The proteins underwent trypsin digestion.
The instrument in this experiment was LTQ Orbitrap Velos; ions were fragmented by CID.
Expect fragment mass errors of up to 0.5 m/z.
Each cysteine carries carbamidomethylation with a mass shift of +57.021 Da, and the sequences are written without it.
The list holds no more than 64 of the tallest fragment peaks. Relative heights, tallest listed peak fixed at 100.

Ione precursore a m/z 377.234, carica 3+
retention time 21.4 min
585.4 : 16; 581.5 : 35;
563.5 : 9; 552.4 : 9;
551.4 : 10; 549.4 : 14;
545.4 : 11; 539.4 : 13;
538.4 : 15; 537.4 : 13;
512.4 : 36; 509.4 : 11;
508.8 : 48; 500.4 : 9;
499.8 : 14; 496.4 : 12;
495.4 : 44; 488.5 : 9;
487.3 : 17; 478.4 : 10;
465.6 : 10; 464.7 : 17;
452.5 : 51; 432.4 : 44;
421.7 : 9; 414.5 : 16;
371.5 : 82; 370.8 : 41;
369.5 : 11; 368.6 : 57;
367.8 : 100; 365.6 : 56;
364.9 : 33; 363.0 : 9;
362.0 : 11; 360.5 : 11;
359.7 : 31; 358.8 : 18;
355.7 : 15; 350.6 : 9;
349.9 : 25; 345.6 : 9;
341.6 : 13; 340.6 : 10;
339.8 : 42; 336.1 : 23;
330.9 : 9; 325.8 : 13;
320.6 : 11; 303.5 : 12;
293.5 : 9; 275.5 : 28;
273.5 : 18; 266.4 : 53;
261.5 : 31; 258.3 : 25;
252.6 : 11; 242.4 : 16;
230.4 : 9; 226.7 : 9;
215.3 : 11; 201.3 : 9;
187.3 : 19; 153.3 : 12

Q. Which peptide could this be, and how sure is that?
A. LK[+6.0201]ETAESVLK[+6.0201]
P(correct): 0.95
Other possibilities: none

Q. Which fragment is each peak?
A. 153.3: y1, 266.4: y2, 365.6: y3, 452.5: y4, 581.5: y5, 508.8: y9^2, 478.4: b4, 549.4: b5, 275.5: b5^2, 339.8: b6^2 or y9^3, 371.5: parent-H2O^3

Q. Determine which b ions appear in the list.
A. b4 and b5.

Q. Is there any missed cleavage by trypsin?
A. There are none.

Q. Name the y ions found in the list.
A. y1, y2, y3, y4, y5 and y9.

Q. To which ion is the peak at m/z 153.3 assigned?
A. At m/z 153.3 the ion is y1, which denotes the last residue (K), charge 1+.